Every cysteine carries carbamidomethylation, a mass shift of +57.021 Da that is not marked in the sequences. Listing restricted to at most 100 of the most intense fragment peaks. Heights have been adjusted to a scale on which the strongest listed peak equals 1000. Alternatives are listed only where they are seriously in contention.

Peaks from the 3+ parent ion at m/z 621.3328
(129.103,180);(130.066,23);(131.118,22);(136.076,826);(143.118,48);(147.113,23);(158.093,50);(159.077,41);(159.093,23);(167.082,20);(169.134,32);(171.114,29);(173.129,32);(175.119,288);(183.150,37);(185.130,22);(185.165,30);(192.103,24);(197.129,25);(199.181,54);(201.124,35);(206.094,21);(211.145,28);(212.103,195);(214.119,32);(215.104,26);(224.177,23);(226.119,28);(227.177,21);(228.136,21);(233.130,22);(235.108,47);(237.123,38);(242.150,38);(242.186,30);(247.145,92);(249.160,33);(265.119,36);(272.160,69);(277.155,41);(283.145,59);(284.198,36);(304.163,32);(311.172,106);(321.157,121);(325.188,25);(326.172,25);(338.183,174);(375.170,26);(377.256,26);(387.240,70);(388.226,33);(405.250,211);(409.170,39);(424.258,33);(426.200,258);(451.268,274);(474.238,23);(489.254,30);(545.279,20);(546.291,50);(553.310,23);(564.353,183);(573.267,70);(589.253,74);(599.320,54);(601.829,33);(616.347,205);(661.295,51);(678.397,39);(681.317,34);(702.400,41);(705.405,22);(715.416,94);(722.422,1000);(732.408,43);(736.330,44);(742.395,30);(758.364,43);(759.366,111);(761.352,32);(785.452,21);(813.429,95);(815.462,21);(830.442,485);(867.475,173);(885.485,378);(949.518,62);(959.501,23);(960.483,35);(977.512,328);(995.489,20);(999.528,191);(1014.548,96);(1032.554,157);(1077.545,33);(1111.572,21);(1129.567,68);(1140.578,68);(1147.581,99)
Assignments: 136.076: imm(Y), 143.118: int GL-CO, 158.093: y1-NH3+, 159.077: int TG, 171.114: int GL, 175.119: y1+, 199.181: int LI-CO, 212.103: int PN, 214.119: int NV, 215.104: int VD, 224.177: b2-H2O+, 227.177: int LI, 237.123: int YT-CO, 242.186: b2+, 249.160: int LY-CO, 265.119: int YT, 272.160: int TGL, 277.155: int LY, 284.198: int GLI, 311.172: int PNV, 321.157: y2-NH3+, 338.183: y2+, 375.170: int YPN, 377.256: a3+, 387.240: b3-H2O+, 388.226: b3-NH3+, 405.250: b3+, 426.200: int PNVD, 451.268: y3+, 474.238: int YPNV, 564.353: y4+, 573.267: int PNVDF, 599.320: b5-NH3+, 616.347: b5+, 715.416: b6+, 722.422: y6+, 736.330: int PNVDFY, 830.442: b7+, 867.475: y7-H2O+, 885.485: y7+, 949.518: a8+, 959.501: b8-H2O+, 960.483: b8-NH3+, 977.512: b8+, 1014.548: y8-H2O+, 1032.554: y8+, 1129.567: y9-H2O+, 1140.578: b9+, 1147.581: y9+
Potential peptides:
#1 KLYPNVDFYTGLIYR	very high
Intensity explained: 76%; Bond coverage: 11 of 14; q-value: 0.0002; Source protein: Citrate synthase (gltA2, A0ABY3Z882); Location: 362-376

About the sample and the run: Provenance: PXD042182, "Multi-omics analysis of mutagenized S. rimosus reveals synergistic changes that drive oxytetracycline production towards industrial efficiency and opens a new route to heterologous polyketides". The sample originates from Streptomyces rimosus subsp. rimosus. Recorded for this sample: material: cells. Protease: trypsin. The mass spectrometer used for acquisition was Q Exactive HF. The software merged each recognised isotope cluster into one peak at charge 1.